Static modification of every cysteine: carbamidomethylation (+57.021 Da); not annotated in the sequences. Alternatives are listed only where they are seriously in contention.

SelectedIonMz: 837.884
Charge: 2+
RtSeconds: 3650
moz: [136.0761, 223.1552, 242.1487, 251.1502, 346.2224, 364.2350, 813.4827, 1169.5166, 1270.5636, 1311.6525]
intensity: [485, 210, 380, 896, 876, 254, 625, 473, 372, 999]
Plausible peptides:
1) AGLYTCGACNAELFK	tentative, 60%
Measured neutral mass: 1673.753 Da
Identified fragments: Y immonium 136.08, b3 242.15, y10 1169.52, y11 1270.56

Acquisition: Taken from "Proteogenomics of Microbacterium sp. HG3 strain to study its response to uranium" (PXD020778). Sample: Microbacterium sp. The sample: strain: HG3. Proteolysis was carried out with trypsin. The data come from Q Exactive HF.